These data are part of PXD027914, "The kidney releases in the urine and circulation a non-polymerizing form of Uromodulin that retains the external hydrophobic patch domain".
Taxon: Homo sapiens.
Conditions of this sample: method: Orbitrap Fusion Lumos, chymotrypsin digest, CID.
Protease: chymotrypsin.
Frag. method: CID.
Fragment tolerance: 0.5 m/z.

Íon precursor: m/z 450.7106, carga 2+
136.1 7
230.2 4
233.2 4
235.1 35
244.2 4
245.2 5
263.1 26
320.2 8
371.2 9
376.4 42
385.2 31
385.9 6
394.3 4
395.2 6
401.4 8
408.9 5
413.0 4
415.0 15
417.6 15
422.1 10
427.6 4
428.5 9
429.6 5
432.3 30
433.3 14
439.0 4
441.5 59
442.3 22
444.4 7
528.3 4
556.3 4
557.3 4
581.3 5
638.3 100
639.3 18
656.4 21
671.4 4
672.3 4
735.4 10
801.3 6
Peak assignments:
395.2: y3 +TKM[Oxidation]
581.3: y5 +GE
638.3: y6 +G
801.3: y7 +Y
401.4: y7^2+
263.1: b2 +VY
320.2: b3 +G
735.4: b7
245.2: b2-18
235.1: a2
441.5: prec-18^2+
136.1: immonium Y
639.3: y6 isotope
Leading candidate: VYGGETKM[Oxidation] [0.99]
PTMs: oxidation on M8
Precursor mass error: +0.9 ppm
Bonds covered: 5 of 7
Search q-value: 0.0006
From protein: Immunoglobulin J chain (JCHAIN, P01591)
Organism: Homo sapiens
Precursor neutral mass: 899.407 Da
Specificity: one end was not made by the enzyme
Order not shown by the fragments: G4-E5, T6-K7